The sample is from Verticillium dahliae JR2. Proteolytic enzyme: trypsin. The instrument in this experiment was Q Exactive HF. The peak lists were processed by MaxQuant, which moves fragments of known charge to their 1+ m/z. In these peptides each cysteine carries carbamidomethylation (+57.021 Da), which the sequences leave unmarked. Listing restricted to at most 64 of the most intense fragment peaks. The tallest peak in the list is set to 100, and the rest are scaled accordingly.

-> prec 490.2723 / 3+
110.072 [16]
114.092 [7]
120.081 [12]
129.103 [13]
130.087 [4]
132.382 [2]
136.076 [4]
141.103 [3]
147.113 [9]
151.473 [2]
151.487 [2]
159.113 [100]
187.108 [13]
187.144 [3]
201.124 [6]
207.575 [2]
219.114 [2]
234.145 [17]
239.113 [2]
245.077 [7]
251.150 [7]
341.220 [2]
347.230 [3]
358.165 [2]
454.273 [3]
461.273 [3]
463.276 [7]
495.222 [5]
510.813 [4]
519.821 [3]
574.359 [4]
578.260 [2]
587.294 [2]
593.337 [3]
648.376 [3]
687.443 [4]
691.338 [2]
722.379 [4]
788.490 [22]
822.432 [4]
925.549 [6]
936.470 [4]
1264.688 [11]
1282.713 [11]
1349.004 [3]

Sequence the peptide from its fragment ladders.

The precursor m/z of 490.2723 at charge 3+ translates to a neutral mass of 1467.795 Da.

The y-ion series, read from the C-terminus, with a start of 19.018 (water plus a proton):
y1 147.113: +128.095 = K
y2 234.145: +87.032 = S
y3 347.230: +113.085 = L/I
y4 461.273: +114.043 = N
y5 574.359: +113.086 = L/I
y6 687.443: +113.084 = L/I
y7 788.490: +101.047 = T
y8 925.549: +137.059 = H
y 1282.713: +357.164 = an open gap
Taking the last y ion from MH+ leaves 186.09 = a gap (could be W, or S + V, in either order)

Sequence with mass gaps: (186.09 Da)(357.164 Da)HTLLNLSK. I and L are not distinguished.

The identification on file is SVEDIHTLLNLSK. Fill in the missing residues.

- SV: calculated 186.100, observed 186.09
- EDI: calculated 357.154, observed 357.164
The peptide's calculated mass is 1467.793 Da.

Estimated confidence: 99%
Fragment annotation:
110.07  H immonium
129.10  y1-H2O
130.09  y1-NH3
147.11  y1
159.11  a2
187.11  b2
201.12  internal LS
234.15  y2
239.11  internal HT
245.08  internal ED
251.15  internal IH
341.22  internal LLN
347.23  y3
454.27  y8-H2O 2+
461.27  y4
463.28  y8 2+
495.22  internal EDIH
510.81  y9-H2O 2+
519.82  y9 2+
574.36  y5
687.44  y6
788.49  y7
925.55  y8
1264.69  y11-H2O
1282.71  y11